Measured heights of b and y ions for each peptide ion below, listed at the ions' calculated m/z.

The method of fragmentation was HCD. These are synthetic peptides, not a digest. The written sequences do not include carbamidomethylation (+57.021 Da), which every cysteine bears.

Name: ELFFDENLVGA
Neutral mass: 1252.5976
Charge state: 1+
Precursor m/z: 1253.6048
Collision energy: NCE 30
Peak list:
peak 390.2024 / 100 b3
peak 1008.4673 / 89 b8
peak 243.1339 / 78 b2
peak 895.3832 / 51 b7
peak 652.2977 / 36 b5
peak 781.3403 / 36 b6
$$$$

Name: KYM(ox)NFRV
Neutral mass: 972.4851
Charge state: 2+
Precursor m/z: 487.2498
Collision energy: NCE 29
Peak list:
peak 845.3975 / 100 y6
peak 682.3341 / 68 y5
peak 535.2987 / 32 y4
peak 428.7104 / 20 b6++
peak 292.1656 / 18 b2
peak 423.2024 / 17 y6++
peak 421.2558 / 10 y3
peak 439.2010 / 7 b3
peak 118.0863 / 5 y1
peak 274.1874 / 5 y2
peak 553.2439 / 3 b4
peak 341.6707 / 2 y5++
peak 700.3123 / 2 b5
$$$$

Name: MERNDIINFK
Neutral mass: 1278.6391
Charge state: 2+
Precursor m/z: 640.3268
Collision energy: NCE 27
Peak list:
peak 986.4724 / 100 b8
peak 872.4294 / 99 b7
peak 294.1812 / 62 y2
peak 646.2614 / 59 b5
peak 147.1128 / 56 y1
peak 408.2242 / 48 y3
peak 759.3454 / 44 b6
peak 1133.5408 / 43 b9
peak 634.3923 / 25 y5
peak 493.7398 / 21 b8++
peak 510.2853 / 15 y8++
peak 521.3082 / 15 y4
peak 567.2740 / 14 b9++
peak 436.7184 / 8 b7++
$$$$

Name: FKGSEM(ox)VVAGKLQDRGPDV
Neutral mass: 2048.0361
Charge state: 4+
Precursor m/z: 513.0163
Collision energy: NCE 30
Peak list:
peak 578.3094 / 100 y11++
peak 627.8437 / 63 y12++
peak 696.3021 / 23 b6
peak 348.6547 / 22 b6++
peak 542.7909 / 22 y10++
peak 677.3779 / 18 y13++
peak 543.2885 / 17 y5
peak 795.3705 / 15 b7
peak 899.4581 / 13 y8
peak 786.3741 / 11 y7
peak 549.2667 / 9 b5
peak 514.2802 / 7 y9++
peak 276.1707 / 5 b2
peak 398.1889 / 5 b7++
peak 658.3155 / 5 y6
peak 118.0863 / 2 y1
peak 418.8982 / 2 y12+++
peak 634.6631 / 2 y18+++
peak 1084.5746 / 2 y10
peak 275.1370 / 1 b5++
peak 330.1660 / 1 y3
peak 343.1892 / 1 y9+++
peak 387.1874 / 1 y4
peak 644.6597 / 1 b18+++
peak 1155.6117 / 1 y11
$$$$

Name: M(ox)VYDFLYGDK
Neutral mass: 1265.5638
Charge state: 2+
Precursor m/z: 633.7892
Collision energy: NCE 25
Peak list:
peak 1020.4673 / 100 y8
peak 247.1111 / 32 b2
peak 857.4039 / 32 y7
peak 482.2245 / 19 y4
peak 319.1612 / 15 y3
peak 410.1744 / 15 b3
peak 742.3770 / 15 y6
peak 1119.5356 / 11 y9
peak 595.3086 / 10 y5
peak 147.1128 / 9 y1
peak 525.2014 / 5 b4
peak 510.7373 / 3 y8++
peak 560.2715 / 3 y9++
peak 672.2698 / 3 b5
peak 785.3538 / 3 b6
peak 262.1397 / 2 y2
peak 948.4172 / 2 b7
$$$$

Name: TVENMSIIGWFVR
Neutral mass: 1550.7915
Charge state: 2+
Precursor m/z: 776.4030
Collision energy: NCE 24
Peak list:
peak 977.5567 / 100 y8
peak 664.3566 / 93 y5
peak 777.4406 / 91 y6
peak 1351.6827 / 51 y11
peak 201.1234 / 46 b2
peak 890.5247 / 38 y7
peak 421.2558 / 36 y3
peak 1222.6401 / 36 y10
peak 1108.5972 / 25 y9
peak 575.2494 / 24 b5
peak 330.1660 / 16 b3
peak 444.2089 / 15 b4
peak 607.3351 / 15 y4
peak 175.1190 / 13 y1
peak 274.1874 / 11 y2
peak 676.3450 / 10 y11++
peak 662.2814 / 7 b6
peak 775.3655 / 7 b7
peak 888.4495 / 6 b8
peak 1131.5503 / 3 b10
peak 554.8022 / 2 y9++
peak 725.8792 / 2 y12++
peak 945.4710 / 2 b9
peak 1278.6188 / 2 b11
$$$$

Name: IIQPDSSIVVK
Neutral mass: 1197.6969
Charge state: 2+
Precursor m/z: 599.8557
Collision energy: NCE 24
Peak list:
peak 844.4775 / 100 y8
peak 355.2340 / 55 b3
peak 227.1754 / 37 b2
peak 486.7717 / 24 y9++
peak 972.5360 / 21 y9
peak 147.1128 / 7 y1
peak 246.1812 / 6 y2
peak 345.2496 / 6 y3
peak 422.7424 / 4 y8++
peak 632.3978 / 4 y6
peak 747.4247 / 4 y7
peak 543.3137 / 3 y10++
peak 545.3657 / 3 y5
peak 458.3337 / 2 y4
peak 374.2160 / 1 y7++
$$$$

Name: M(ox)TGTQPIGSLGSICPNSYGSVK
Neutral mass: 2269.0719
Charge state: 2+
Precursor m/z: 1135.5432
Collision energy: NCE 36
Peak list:
peak 851.4258 / 100 y8
peak 249.0903 / 70 b2
peak 1011.4564 / 48 y9
peak 390.2347 / 30 y4
peak 1268.5940 / 29 y12
peak 640.3301 / 23 y6
peak 553.2980 / 22 y5
peak 1735.8684 / 18 y17
peak 407.1595 / 17 b4
peak 1525.7316 / 16 y15
peak 147.1128 / 12 y1
peak 306.1118 / 10 b3
peak 535.2181 / 10 b5
peak 754.3730 / 10 y7
peak 1211.5725 / 10 y11
peak 1381.6780 / 10 y13
peak 333.2133 / 7 y3
peak 1124.5405 / 7 y10
peak 1468.7101 / 7 y14
peak 246.1812 / 4 y2
peak 868.4378 / 3 y17++
peak 1638.8156 / 3 y16
$$$$

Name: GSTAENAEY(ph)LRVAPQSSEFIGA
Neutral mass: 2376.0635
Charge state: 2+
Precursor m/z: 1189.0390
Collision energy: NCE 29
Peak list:
peak 1442.6311 / 100 b13
peak 935.4469 / 76 y9
peak 1059.4624 / 25 b19++
peak 1261.6536 / 23 y12
peak 1371.5940 / 23 b12
peak 1116.0044 / 18 b20++
peak 1374.7375 / 17 y13
peak 631.2682 / 16 b7
peak 260.1605 / 12 y3
peak 985.9282 / 11 b18++
peak 407.2289 / 8 y4
peak 560.2311 / 8 b6
peak 1003.3405 / 8 b9
peak 1272.5256 / 8 b11
peak 446.1881 / 7 b5
$$$$

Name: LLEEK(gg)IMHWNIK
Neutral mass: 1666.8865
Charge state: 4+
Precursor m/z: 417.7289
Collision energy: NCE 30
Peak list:
peak 560.3191 / 100 y4
peak 697.3780 / 84 y5
peak 147.1128 / 76 y1
peak 828.4185 / 68 y6
peak 721.3665 / 50 y10++
peak 941.5026 / 47 y7
peak 227.1754 / 46 b2
peak 656.8452 / 45 y9++
peak 349.1927 / 42 y5++
peak 374.2398 / 41 y3
peak 592.3239 / 39 y8++
peak 260.1969 / 36 y2
peak 414.7129 / 36 y6++
peak 647.8343 / 29 b9++
peak 471.2549 / 28 y7++
peak 432.2253 / 9 b9+++
peak 356.2180 / 8 b3
peak 518.9414 / 8 y11+++
peak 470.2396 / 6 b10+++
$$$$